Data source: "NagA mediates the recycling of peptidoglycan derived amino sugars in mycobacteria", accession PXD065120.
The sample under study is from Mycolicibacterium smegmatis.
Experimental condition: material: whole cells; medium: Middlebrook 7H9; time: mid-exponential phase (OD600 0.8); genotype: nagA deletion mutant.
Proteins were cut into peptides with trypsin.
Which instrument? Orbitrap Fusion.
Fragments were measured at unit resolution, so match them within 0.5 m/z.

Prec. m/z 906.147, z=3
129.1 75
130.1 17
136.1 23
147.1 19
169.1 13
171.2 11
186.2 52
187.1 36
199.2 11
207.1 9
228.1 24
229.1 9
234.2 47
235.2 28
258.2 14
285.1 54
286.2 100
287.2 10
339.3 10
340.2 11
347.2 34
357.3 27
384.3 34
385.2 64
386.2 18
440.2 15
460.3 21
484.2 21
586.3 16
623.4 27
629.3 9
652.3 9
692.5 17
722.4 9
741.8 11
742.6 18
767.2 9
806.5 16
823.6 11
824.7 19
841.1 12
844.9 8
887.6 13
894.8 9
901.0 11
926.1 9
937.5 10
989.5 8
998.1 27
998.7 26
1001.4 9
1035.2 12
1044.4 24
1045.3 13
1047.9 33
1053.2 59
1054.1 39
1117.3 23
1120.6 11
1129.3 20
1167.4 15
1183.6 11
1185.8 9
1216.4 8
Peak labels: y1-H2O 129.1, imm Y 136.1, y1 147.1, b2-H2O 169.1, y2 234.2, a3 258.2, b3 286.2, y3 347.2, b4 385.2, b4 iso1 386.2, y4 460.3, b5 484.2, y5 623.4, b13++ 652.3, b7-NH3 692.5, y6 722.4, y14++ 824.7, b16++ 841.1, b19++ 998.1, b20++ 1047.9, y19++ 1053.2, y20++ 1117.3, b21++ 1129.3, y10 1183.6, b22++ 1185.8, y22++ 1216.4
Match: GQ[Deamidated]VVVKPGTTTPHTEFEGQVYILSK
Reliability: 0.75
Observed mass: 2715.419 Da